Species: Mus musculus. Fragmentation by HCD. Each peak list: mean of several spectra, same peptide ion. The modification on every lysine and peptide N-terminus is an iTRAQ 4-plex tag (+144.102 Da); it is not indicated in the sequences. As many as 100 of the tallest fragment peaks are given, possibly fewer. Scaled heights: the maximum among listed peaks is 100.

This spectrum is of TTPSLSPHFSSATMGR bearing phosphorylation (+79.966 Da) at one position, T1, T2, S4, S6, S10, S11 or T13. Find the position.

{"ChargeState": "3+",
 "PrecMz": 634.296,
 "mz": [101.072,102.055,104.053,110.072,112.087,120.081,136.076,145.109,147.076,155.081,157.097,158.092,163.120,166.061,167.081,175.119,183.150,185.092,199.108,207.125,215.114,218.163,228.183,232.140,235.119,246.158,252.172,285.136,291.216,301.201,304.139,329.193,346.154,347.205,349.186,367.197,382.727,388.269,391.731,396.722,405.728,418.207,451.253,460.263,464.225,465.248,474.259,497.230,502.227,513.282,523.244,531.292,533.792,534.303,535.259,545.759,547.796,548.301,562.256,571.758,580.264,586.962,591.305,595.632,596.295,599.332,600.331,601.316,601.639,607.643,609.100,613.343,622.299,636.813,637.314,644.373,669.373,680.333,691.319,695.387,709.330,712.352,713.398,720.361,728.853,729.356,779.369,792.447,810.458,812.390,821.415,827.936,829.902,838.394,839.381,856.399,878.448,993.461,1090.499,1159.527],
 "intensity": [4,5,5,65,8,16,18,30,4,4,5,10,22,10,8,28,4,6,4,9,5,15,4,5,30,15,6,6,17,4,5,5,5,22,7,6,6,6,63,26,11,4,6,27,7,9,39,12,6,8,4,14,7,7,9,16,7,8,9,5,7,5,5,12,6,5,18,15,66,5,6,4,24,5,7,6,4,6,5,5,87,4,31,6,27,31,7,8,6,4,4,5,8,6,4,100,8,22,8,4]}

The site is S6, that is, TTPSLS[+79.9663]PHFSSATMGR. b4 at 531.292 and b5 at 644.373 can be matched with the modification on S6, but not with it on S4. ion(s): b2 at 347.205, b4 at 531.292 and b5 at 644.373 | fits: S6 | does not fit: T2. The signal assigned to y7 at 709.330, y8 at 856.399 and y9 at 993.461 is compatible with S6 and not with S10.

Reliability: 0.99
Explained peaks: 104.05 [imm. M], 110.07 [imm. H], 112.09 [imm. R-NH3], 120.08 [imm. F], 145.11 [tag ion], 157.10 [internal-PS-CO], 158.09 [y1-NH3], 167.08 [internal-PS-H2O], 175.12 [y1], 185.09 [internal-PS], 199.11 [internal-TP], 207.13 [internal-PH-CO], 215.11 [y2-NH3], 218.16 [a1], 232.14 [y2], 235.12 [internal-PH], 246.16 [b1], 285.14 [internal-HF], 329.19 [b2-H2O], 346.15 [y3-NH3], 347.21 [b2], 464.23 [y4], 474.26 [b8-H3PO4(2+)], 497.23 [y9(2+)], 513.28 [b4-H2O], 523.24 [b8(2+)], 531.29 [b4], 535.26 [y5], 545.76 [y10(2+)], 547.80 [b9-H3PO4(2+)], 548.30 [b9-H3PO4(2+) 13C], 580.26 [y11-H3PO4(2+)], 591.31 [b10-H3PO4(2+)], 601.64 [precursor-H3PO4(3+)], 622.30 [y6], 636.81 [y12-H3PO4(2+)], 637.31 [y12-H3PO4(2+) 13C], 644.37 [b5], 680.33 [y13-H3PO4(2+)], 691.32 [y7-H2O], 709.33 [y7], 713.40 [b6-H3PO4], 728.85 [y14-H3PO4(2+)], 729.36 [y14-H3PO4(2+) 13C], 779.37 [y15-H3PO4(2+)], 810.46 [b7-H3PO4], 838.39 [y8-H2O], 839.38 [y8-NH3], 856.40 [y8], 993.46 [y9], 1090.50 [y10], 1159.53 [y11-H3PO4]